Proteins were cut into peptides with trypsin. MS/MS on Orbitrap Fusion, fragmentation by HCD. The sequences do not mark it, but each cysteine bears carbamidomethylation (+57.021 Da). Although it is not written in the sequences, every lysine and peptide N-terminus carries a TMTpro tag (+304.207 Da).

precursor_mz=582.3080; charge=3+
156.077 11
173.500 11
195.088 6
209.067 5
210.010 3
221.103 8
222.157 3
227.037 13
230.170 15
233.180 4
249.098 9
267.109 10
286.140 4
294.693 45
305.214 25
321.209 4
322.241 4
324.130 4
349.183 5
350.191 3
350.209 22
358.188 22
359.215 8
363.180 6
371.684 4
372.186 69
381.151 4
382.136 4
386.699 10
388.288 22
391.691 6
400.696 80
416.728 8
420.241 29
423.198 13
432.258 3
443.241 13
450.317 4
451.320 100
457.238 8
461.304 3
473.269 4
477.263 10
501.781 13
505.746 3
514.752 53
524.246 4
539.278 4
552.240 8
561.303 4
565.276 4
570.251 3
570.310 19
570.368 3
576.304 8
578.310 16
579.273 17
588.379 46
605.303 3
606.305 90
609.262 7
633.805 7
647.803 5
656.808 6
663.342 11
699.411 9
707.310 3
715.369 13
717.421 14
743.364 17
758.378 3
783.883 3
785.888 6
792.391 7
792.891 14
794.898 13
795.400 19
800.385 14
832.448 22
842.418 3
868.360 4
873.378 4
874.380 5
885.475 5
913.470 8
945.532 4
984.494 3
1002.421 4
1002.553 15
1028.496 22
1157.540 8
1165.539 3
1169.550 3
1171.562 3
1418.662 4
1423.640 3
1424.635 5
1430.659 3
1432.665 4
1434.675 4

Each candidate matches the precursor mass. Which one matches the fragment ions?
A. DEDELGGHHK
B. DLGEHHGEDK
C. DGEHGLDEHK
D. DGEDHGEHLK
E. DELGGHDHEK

DGEHGLDEHK, labeled C. The counts of b and y ions that match are 8 for A, 4 for B, 27 for C, 7 for D and 13 for E.

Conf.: very high
Peak labels: y1+ (451.32); y2+ (588.38); y2++ (294.69); y3+ (717.42); y3++ (359.22); y4+ (832.45); y4++ (416.73); y5+ (945.53); y5++ (473.27); y6+ (1002.55); y6++ (501.78); y7++ (570.31); y9++ (663.34); b1+ (420.24); b2+ (477.26); b3+ (606.31); b4+ (743.36); b4++ (372.19); b5+ (800.39); b5++ (400.70); b6+ (913.47); b6++ (457.24); b7+ (1028.50); b7++ (514.75); b8+ (1157.54); b8++ (579.27); b9++ (647.80); y2-H2O+ (570.37); y3-H2O+ (699.41); y3-H2O++ (350.21); y7-H2O++ (561.30); b4-H2O++ (363.18); b5-H2O++ (391.69); b7-H2O++ (505.75); a3+ (578.31); a4+ (715.37); a6+ (885.48); precursor-H2O+++ (576.30); int HG (195.09); int EH-H2O (249.10); int EH (267.11); int GLD (286.14); int GEH (324.13); int GEHG (381.15); int DEH (382.14); int HGLD (423.20); cleaved tag (305.21)